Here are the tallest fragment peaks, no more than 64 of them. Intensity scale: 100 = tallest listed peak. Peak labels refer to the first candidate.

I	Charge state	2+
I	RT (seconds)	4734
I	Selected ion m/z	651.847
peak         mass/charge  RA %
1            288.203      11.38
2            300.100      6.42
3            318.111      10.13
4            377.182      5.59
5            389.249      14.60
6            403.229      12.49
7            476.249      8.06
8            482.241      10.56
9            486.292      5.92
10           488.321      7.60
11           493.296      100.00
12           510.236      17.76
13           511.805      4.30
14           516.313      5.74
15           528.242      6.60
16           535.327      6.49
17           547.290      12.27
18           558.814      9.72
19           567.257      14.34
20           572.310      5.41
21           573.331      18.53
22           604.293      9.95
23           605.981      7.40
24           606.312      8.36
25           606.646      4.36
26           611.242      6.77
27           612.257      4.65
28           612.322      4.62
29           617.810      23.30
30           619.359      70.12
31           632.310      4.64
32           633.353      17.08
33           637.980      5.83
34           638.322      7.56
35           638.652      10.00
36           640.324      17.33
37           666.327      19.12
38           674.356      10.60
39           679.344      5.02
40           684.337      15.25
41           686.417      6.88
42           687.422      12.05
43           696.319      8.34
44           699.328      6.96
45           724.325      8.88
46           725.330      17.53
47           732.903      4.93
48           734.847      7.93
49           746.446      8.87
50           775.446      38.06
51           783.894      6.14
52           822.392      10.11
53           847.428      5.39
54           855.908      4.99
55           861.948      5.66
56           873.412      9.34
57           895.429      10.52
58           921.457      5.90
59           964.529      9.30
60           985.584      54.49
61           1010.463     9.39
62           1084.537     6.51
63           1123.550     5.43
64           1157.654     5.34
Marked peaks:
288.20 → y2 +LR
389.25 → y3 +T
488.32 → y4 +V
619.36 → y5 +M
775.45 → y7 +GV
985.58 → y9 +PI
493.30 → y9^2+
558.81 → y10^2+ +M
318.11 → b3 +EGM
528.24 → b5 +PI
684.34 → b7 +GV
300.10 → b3-H2O
510.24 → b5-H2O
567.26 → b6-H2O
666.33 → b7-H2O
Candidate peptides: {"EGMPIGVMVTLR": "99%"}
Molecular formula: C56H99N15O16S2 | Calculated mass: 1301.6836 Da | Intensity explained: 49% | Cleavages seen: 7 of 11 | Measured neutral mass: 1301.679 Da

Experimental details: Digestion: trypsin. Acquisition: CID on LTQ Orbitrap Velos.